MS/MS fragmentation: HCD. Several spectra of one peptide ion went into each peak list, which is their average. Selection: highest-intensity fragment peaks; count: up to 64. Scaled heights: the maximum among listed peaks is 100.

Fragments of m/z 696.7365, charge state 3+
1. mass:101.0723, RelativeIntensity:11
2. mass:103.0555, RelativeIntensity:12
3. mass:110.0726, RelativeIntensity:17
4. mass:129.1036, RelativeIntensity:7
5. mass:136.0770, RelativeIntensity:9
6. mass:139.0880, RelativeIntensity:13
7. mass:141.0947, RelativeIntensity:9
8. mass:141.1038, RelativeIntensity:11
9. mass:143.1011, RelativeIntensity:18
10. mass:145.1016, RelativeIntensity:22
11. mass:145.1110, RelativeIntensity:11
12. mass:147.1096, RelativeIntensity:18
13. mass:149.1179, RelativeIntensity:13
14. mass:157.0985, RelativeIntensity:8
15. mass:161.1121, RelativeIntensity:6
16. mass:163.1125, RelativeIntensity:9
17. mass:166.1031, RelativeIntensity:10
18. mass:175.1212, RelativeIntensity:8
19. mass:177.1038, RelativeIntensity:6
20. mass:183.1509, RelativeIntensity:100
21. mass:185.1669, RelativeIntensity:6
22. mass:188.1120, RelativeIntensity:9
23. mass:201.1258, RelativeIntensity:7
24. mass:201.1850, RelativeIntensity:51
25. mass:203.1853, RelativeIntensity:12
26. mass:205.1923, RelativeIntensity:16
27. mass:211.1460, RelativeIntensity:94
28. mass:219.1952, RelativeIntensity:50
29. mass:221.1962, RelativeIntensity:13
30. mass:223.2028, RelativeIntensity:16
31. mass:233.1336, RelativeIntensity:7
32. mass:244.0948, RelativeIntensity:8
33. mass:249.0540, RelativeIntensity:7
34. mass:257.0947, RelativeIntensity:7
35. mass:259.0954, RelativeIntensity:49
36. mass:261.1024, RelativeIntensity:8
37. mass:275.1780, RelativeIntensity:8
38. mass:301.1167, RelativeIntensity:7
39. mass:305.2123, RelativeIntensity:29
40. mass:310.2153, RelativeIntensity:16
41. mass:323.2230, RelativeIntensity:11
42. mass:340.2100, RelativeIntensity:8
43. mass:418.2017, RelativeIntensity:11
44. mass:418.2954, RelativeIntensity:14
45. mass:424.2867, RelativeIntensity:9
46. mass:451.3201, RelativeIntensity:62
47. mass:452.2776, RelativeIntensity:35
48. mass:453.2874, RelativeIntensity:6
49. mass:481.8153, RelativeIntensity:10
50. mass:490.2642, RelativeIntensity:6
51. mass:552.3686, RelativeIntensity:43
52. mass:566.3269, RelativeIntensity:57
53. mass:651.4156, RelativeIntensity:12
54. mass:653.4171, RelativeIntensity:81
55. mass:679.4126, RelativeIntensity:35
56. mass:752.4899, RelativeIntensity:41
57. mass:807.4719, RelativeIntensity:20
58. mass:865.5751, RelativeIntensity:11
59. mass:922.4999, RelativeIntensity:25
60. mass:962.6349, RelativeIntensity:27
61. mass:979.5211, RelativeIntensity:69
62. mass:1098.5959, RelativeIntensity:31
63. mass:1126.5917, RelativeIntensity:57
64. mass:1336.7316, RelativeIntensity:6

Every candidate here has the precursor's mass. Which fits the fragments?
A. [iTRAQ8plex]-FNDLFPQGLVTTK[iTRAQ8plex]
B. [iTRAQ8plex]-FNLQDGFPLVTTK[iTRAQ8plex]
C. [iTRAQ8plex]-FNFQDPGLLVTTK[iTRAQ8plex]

Option B. Count the b and y ions that match: 8 for A, 14 for B and 8 for C.

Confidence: very high, 99%
Fragment annotation: immonium Q (101.0723), internal PL-CO (183.1509), internal VT (201.1258), internal PL (211.1460), internal QD (244.0948), internal QDG (301.1167), whole tag (305.2123), internal PLV (310.2153), a1 (424.2867), y1 (451.3201), y6^2+ (481.8153), y2 (552.3686), b2 (566.3269), a3 (651.4156), y3 (653.4171), b3 (679.4126), y4 (752.4899), b4 (807.4719), y5 (865.5751), b5 (922.4999), y6 (962.6349), b6 (979.5211), a7 (1098.5959), b7 (1126.5917), b9 (1336.7316)